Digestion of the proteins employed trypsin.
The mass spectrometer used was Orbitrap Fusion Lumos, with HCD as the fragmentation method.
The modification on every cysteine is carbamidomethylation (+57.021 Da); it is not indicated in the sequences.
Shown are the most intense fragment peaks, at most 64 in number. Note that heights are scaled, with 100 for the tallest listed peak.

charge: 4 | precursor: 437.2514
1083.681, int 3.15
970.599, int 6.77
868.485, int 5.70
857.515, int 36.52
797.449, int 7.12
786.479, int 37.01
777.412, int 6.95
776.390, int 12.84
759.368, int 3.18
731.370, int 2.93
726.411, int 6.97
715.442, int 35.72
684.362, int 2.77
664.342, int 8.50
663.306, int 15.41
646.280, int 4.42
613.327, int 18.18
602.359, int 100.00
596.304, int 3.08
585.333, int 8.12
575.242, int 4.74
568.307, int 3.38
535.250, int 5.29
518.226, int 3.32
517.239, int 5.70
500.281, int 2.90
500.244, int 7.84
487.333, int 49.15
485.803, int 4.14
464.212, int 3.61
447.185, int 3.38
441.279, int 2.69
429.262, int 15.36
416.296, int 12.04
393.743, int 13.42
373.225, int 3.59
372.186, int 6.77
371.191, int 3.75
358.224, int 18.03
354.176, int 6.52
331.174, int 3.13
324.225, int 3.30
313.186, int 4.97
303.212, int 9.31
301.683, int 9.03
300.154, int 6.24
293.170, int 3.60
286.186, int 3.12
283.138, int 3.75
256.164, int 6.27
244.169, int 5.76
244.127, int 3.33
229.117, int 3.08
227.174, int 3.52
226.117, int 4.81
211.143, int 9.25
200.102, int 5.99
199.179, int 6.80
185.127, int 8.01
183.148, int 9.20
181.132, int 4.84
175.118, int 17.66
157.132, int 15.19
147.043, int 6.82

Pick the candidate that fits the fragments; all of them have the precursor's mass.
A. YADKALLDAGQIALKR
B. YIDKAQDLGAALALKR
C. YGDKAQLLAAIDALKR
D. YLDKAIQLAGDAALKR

YGDKAQLLAAIDALKR, labeled C. The counts of b and y ions that match are 6 for A, 5 for B, 20 for C and 5 for D.

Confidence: confident, 99%
Explained peaks:
602.359  y5
487.333  y4
786.479  y7
857.515  y8
715.442  y6
358.224  y6^2
175.118  y1
663.306  b6
429.262  y8^2
157.132  int. LA-CO
393.743  y7^2
776.390  b7
416.296  y3
303.212  y2
301.683  y5^2
585.333  y5-NH3
185.127  int. LA
199.179  int. LL-CO
372.186  int. GDKA
970.599  y9
256.164  int. LAA
300.154  int. AID
200.102  int. AQ
244.169  y4^2
517.239  b5-H2O
535.250  b5
313.186  int. AQL
646.280  b6-NH3
485.803  y9^2
371.191  int. AAID
464.212  b4
293.170  y5-NH3^2
227.174  int. LL
447.185  b4-NH3
244.127  int. DK
518.226  b5-NH3
759.368  b7-NH3
1083.681  y10
286.186  y2-NH3
229.117  int. ID
441.279  int. KAQL